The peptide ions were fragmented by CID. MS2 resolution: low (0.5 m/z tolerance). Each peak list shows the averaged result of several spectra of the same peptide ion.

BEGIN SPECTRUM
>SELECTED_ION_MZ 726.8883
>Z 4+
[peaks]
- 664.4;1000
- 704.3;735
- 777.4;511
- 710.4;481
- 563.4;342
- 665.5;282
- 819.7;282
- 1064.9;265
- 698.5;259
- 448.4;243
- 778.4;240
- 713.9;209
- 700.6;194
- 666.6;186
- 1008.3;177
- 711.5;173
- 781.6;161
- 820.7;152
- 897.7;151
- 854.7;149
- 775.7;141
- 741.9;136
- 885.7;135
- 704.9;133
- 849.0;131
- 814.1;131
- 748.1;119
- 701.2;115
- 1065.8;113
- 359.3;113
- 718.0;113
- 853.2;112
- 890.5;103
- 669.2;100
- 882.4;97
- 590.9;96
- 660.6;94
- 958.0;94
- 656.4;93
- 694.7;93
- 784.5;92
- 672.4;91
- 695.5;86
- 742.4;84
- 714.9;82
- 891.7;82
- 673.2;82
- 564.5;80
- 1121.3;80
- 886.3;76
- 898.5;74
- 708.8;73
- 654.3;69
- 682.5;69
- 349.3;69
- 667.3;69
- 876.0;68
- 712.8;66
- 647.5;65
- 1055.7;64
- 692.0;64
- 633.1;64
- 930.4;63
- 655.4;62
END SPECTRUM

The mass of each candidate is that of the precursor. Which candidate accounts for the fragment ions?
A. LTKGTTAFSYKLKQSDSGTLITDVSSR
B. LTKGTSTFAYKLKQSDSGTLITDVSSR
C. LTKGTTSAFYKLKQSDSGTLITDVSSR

Which one? A, LTKGTTAFSYKLKQSDSGTLITDVSSR. Matched b and y ions: 27 for A, 24 for B and 24 for C.

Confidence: 99%
Annotated peaks: 664.4 -> y6+, 777.4 -> y7+, 710.4 -> b20+++, 563.4 -> y5+, 665.5 -> y6+ isotope, 1064.9 -> b20++, 448.4 -> y4+, 778.4 -> y7+ isotope, 1008.3 -> b19++, 885.7 -> b16++, 890.5 -> y8+, 656.4 -> b12++ or b7-NH3+, 784.5 -> b14++, 564.5 -> y5+ isotope, 1121.3 -> b21++, 349.3 -> y3+, 1055.7 -> b20-H2O++